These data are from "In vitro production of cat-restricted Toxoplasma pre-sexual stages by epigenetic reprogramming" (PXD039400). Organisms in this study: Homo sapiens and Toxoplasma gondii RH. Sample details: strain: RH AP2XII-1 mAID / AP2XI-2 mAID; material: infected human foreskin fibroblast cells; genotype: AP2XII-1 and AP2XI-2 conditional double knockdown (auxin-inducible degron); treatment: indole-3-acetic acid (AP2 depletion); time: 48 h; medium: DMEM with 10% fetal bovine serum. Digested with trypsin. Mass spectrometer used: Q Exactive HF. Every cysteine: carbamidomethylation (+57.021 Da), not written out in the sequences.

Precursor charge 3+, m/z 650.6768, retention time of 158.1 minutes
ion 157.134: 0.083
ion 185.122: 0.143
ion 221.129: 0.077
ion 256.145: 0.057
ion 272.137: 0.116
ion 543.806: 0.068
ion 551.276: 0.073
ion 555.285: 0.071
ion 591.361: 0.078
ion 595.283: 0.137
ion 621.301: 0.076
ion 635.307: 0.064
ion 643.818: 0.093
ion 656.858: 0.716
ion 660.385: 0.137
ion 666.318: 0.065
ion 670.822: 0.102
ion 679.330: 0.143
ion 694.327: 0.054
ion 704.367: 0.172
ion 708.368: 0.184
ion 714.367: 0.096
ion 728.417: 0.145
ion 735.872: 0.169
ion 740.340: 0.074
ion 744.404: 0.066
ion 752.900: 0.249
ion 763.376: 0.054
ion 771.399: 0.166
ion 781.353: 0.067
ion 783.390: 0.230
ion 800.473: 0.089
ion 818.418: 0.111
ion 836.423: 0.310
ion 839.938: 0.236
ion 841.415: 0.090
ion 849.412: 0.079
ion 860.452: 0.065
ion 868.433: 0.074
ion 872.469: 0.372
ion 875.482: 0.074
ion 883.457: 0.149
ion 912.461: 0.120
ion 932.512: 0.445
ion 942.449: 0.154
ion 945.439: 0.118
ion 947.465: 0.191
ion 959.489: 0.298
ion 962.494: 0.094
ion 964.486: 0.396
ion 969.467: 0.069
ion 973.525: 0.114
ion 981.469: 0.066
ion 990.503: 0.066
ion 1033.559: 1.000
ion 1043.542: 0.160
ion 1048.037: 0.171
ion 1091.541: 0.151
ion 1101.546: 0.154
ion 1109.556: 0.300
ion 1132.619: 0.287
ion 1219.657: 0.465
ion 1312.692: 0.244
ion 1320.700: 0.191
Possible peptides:
1) AISSSPSTSVTGFHFGLVR, 99%
Mods: none; Formula: C87H136N24O27; Calculated monoisotopic mass: 1949.0007 Da; Precursor mass error: +4.0 ppm; Matched intensity: 33%; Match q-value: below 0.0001; Source protein: Putative GCN1 (BN1205_024090, A0A0F7UX84); Position in protein: 787-805; Organism: Toxoplasma gondii; Residues the ladder does not order: A1-I2, F15-R19
Peak labels:
591.361: y5
728.417: y6
875.482: y7
932.512: y8
1033.559: y9
1132.619: y10
1219.657: y11
1320.700: y12
704.367: y13^2+
752.900: y14^2+
839.938: y16^2+
883.457: y17^2+
157.134: a2